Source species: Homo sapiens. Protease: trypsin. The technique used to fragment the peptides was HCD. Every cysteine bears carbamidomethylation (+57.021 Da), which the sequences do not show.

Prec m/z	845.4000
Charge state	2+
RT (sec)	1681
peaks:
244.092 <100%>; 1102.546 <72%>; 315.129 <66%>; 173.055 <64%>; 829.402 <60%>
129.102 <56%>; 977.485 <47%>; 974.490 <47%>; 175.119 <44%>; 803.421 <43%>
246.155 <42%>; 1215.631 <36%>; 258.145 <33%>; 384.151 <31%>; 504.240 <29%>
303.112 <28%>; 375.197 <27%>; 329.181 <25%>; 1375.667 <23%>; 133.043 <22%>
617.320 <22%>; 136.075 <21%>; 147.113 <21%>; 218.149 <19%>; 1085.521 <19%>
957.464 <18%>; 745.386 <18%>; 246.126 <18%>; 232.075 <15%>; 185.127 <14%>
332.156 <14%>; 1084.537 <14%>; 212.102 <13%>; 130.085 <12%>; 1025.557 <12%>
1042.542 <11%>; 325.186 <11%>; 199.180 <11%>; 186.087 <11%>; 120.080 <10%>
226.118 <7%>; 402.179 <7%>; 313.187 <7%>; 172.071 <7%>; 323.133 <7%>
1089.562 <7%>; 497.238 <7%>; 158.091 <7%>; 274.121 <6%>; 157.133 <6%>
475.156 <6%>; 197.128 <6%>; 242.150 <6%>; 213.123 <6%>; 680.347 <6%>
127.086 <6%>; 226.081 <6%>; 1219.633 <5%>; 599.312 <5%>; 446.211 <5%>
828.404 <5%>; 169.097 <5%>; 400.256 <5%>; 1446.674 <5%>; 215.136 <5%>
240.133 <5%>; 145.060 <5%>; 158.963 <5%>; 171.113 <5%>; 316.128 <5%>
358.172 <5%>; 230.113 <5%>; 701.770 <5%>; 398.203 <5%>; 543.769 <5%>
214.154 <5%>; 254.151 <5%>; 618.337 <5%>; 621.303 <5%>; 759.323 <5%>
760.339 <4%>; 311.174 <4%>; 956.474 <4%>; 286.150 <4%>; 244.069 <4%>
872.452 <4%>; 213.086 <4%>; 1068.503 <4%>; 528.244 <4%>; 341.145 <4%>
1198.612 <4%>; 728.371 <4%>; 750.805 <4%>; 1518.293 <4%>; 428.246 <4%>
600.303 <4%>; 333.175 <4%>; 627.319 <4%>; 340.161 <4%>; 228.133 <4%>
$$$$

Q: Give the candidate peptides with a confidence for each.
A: [Carbamyl]-EAACLQQTQIEEAR 99%

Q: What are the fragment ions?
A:
* 175.119 = y1
* 246.155 = y2
* 375.197 = y3
* 504.240 = y4
* 617.320 = y5
* 745.386 = y6
* 974.490 = y8
* 1102.546 = y9
* 1215.631 = y10
* 1375.667 = y11
* 173.055 = b1
* 244.092 = b2
* 315.129 = b3
* 475.156 = b4
* 158.091 = y1-NH3
* 358.172 = y3-NH3
* 599.312 = y5-H2O
* 600.303 = y5-NH3
* 829.402 = y7-NH3
* 956.474 = y8-H2O
* 957.464 = y8-NH3
* 1084.537 = y9-H2O
* 1085.521 = y9-NH3
* 1198.612 = y10-NH3
* 226.081 = b2-H2O
* 145.060 = a1
* 212.102 = QT-H2O internal
* 214.154 = LQ-CO internal
* 230.113 = QT internal
* 232.075 = AC internal
* 242.150 = LQ internal
* 246.126 = CL-CO internal
* 274.121 = CL internal
* 303.112 = AAC internal
* 402.179 = CLQ internal
* 133.043 = imm C(cam)

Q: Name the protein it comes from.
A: Agrin (AGRN, O00468), residues 647 to 660.

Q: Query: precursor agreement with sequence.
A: Theoretical m/z 845.3967; mass error +3.9 ppm.